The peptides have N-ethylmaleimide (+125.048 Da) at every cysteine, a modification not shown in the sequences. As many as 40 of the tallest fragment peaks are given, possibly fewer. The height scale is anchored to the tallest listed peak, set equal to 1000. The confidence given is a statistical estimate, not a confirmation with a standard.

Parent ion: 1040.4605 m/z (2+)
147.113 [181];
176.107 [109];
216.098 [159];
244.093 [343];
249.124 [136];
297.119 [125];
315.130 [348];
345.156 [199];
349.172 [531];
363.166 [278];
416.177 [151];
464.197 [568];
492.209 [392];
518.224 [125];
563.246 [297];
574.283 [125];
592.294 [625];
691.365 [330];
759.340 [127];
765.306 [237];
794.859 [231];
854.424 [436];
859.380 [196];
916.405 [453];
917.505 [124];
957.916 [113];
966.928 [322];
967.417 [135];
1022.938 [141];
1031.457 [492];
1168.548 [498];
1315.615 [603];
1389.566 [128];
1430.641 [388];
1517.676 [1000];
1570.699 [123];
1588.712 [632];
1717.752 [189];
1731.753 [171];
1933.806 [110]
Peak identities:
mz,ion
147.113,y1 +K
349.172,y3 +SD
464.197,y4 +D
592.294,y5 +K
691.365,y6 +V
854.424,y7 +Y
1168.548,y10 +EGQ
1315.615,y11 +F
1430.641,y12 +D
1517.676,y13 +S
759.340,y13++
1588.712,y14 +A
794.859,y14++
1717.752,y15 +E
859.380,y15++
916.405,y16++ +N
966.928,y17++ +T
249.124,b2 +FT
363.166,b3 +N
492.209,b4 +E
563.246,b5 +A
765.306,b7 +SD
1389.566,b12
1731.753,b15 +VKD
1933.806,b17 +SD
967.417,b17++
574.283,y5-H2O
1570.699,y14-H2O
957.916,y17-H2O++
345.156,b3-H2O
1031.457,p-H2O++
216.098,internal TN
244.093,internal NE
297.119,internal NEA-H2O
315.130,internal NEA
416.177,internal TNEA
Interpretation: FTNEASDFEGQYVKDSDK (confidence 99%)
Modifications: none | Elemental formula: C90H130N22O35 | Calculated mass: 2078.9069 Da | Mass error: -0.2 ppm | Bonds covered: 14 of 17 | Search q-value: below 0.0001

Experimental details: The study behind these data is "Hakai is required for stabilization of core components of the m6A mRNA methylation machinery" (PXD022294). Derived from Drosophila melanogaster. Conditions of this sample: strain: S2R+; material: cells; genotype: control knockdown (lacZ dsRNA). Peptides were produced with trypsin as the protease. Tandem mass spectra were obtained on Q Exactive Plus by means of HCD fragmentation.